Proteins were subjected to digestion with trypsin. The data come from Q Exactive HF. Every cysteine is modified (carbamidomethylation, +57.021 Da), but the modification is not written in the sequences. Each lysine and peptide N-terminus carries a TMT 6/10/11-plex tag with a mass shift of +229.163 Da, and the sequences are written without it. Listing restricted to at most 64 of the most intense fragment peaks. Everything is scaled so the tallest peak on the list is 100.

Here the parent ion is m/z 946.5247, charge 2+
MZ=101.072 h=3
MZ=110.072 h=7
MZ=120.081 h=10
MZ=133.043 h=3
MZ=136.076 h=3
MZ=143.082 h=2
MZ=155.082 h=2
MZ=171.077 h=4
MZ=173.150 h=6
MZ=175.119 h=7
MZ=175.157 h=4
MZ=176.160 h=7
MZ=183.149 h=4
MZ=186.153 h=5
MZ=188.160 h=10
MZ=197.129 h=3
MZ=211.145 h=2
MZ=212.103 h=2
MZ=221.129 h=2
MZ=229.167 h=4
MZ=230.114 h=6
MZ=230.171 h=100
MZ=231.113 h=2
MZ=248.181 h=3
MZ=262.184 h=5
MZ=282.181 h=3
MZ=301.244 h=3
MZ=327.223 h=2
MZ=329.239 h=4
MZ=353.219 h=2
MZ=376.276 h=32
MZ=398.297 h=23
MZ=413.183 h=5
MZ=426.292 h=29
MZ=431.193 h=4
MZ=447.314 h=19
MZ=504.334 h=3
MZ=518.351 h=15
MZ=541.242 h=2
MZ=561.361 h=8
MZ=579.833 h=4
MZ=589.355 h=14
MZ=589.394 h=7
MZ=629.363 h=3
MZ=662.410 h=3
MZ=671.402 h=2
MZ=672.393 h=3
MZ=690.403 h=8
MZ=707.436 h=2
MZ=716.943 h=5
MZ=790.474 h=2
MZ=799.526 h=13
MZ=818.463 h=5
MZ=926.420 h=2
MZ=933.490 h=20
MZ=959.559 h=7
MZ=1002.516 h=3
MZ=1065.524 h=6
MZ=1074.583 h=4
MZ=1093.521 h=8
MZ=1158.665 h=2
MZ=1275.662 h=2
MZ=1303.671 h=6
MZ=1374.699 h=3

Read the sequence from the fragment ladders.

For precursor m/z 946.5247 and charge 2+: neutral mass 1891.035 Da.

Beginning at water plus a proton (19.018), read the y ions from the C-terminus:
y1 376.276: +357.258 = K(+229.16)
y2 447.314: +71.038 = A
y3 518.351: +71.037 = A
y4 589.394: +71.043 = A
y6 799.526: +210.132 = a gap that could be L/I + P
y7 959.559: +160.033 = C(+57.02)
y8 1074.583: +115.024 = D
MH+ exceeds the last y ion by 817.46, corresponding to an unresolved gap

In the b series, reading runs from the N-terminus and begins at a proton (1.007):
b1 327.223: +326.216 = P with the terminal +229.16
b2 426.292: +99.069 = V
b3 589.355: +163.063 = Y
b4 690.403: +101.048 = T
b5 818.463: +128.060 = Q
b6 933.490: +115.027 = D
b7 1093.521: +160.031 = C(+57.02)
b(n) 1374.699: +281.178 = an unresolved gap
Whole peptide (MH+, less water) minus the last b ion: 499.33 = an unresolved gap

What the steps support is PVYTQDC[210.132 Da]AAAK; they leave the rest open.

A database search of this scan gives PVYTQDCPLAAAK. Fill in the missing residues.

- PL: calculated 210.137, observed 210.132
Whole peptide: calculated 1891.028 Da, measured 1891.035.

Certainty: almost certain, 99%
Fragment annotation: 101.072 is imm. Q | 133.043 is imm. C(cam) | 136.076 is imm. Y | 143.082 is AA internal | 183.149 is PL-28 internal | 211.145 is PL internal | 212.103 is TQ-18 internal | 230.114 is TQ internal | 230.171 is cleaved tag | 282.181 is PLA internal | 327.223 is b1 | 353.219 is PLAA internal | 376.276 is y1 | 398.297 is a2 | 426.292 is b2 | 447.314 is y2 | 518.351 is y3 | 561.361 is a3 | 589.355 is b3 | 589.394 is y4 | 662.410 is a4 | 672.393 is b4-18 | 690.403 is b4 | 799.526 is y6 | 818.463 is b5 | 933.490 is b6 | 959.559 is y7 | 1065.524 is a7 | 1074.583 is y8 | 1093.521 is b7 | 1374.699 is b10